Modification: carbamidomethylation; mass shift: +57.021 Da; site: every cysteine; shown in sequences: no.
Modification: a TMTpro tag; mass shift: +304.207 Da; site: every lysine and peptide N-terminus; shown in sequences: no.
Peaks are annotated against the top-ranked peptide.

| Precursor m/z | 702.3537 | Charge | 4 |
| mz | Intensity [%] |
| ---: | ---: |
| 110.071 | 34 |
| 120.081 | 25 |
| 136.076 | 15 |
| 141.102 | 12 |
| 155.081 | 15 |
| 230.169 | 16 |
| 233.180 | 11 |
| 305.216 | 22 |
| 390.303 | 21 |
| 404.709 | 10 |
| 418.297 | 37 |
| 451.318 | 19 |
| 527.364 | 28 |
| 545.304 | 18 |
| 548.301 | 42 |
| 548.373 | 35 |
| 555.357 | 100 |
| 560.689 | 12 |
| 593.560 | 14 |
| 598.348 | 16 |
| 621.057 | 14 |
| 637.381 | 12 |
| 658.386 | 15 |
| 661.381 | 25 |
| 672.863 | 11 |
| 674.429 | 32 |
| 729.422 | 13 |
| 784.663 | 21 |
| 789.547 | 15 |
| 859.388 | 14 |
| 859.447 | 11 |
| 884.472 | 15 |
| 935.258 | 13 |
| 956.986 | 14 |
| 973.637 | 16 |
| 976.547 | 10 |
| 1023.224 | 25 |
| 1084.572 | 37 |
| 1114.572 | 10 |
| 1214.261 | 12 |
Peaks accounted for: 545.304 y4, 658.386 y5, 729.422 y6, 548.301 b2, 661.381 b3, 110.071 imm. H, 136.076 imm. Y, 305.216 intact tag
Proposed peptide: NELM[Oxidation]YQLEQDHDLQAILQER
P(correct): 90%
Alternative assignments: none in contention
Modifications: oxidation on M4 | Formula: C114[13C]7H193N31[15N]2O41S | Calculated monoisotopic mass: 2805.3928 Da | Explained intensity: 22% | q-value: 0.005 | Protein match: ATP-dependent RNA helicase A (DHX9, Q08211) | Protein's organism: Homo sapiens | Residues the ladder does not order: N1-E2, M4-Q14, L17-R20

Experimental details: Sample organism: Homo sapiens. Cleaved with trypsin. Acquisition details: instrument Orbitrap Astral, fragmentation HCD.